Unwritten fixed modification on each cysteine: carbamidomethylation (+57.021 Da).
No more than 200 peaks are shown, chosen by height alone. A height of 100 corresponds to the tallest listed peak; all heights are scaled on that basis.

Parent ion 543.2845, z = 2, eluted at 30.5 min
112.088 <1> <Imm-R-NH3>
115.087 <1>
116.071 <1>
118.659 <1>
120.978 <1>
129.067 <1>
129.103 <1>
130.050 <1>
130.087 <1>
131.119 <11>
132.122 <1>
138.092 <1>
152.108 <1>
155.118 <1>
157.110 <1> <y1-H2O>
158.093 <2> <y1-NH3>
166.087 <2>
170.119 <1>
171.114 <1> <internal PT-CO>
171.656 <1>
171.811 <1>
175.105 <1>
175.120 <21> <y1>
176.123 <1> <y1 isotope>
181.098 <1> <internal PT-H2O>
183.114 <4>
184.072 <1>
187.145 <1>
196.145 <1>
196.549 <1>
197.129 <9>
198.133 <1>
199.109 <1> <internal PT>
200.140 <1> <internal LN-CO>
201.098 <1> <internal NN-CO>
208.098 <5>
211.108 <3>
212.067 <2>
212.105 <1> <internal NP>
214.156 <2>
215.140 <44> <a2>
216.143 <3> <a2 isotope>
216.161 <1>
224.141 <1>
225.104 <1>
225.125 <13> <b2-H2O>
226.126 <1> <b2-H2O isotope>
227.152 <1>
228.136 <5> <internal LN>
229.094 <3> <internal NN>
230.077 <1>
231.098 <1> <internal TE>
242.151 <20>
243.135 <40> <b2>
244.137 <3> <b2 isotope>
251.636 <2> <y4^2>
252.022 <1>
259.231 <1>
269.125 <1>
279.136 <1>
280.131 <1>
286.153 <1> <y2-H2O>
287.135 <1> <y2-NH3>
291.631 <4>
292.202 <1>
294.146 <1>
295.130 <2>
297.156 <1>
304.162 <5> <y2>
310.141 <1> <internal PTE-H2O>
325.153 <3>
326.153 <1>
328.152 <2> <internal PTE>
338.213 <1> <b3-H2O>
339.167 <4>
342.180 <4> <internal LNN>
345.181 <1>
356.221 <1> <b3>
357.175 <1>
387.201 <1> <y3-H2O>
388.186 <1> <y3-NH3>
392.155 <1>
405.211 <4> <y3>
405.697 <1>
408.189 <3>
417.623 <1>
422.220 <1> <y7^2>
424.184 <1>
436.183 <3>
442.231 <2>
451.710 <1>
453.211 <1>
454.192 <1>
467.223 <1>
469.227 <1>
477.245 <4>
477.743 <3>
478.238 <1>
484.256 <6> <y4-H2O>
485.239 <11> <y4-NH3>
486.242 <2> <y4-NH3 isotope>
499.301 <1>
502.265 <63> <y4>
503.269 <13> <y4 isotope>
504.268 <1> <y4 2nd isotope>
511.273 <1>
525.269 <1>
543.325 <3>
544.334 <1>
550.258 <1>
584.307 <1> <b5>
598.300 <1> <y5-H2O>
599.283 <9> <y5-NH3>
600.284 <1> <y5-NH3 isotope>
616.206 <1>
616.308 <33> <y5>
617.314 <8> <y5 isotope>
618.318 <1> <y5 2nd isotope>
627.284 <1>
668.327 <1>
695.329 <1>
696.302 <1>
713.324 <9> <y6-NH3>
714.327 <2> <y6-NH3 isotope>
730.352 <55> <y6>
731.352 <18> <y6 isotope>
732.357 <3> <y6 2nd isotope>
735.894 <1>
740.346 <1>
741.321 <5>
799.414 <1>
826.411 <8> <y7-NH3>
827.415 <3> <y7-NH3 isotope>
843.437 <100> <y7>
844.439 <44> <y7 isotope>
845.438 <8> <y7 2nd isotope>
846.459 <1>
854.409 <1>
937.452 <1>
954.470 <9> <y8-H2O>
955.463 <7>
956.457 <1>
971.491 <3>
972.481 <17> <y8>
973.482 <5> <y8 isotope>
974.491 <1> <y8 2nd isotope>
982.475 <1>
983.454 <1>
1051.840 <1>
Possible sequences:
- IQ[Deamidated]LNNPTER - 0.99
Modifications: deamidation on Q2
Molecular formula: C45H76N14O17
Precursor error: +2.9 ppm
Intensity explained: 80%
Bond coverage: 8 of 8
Species: Homo sapiens
Neutral mass: 1084.554 Da

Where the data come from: Sample from Homo sapiens. The digesting enzyme was trypsin. Fragmentation was done with HCD.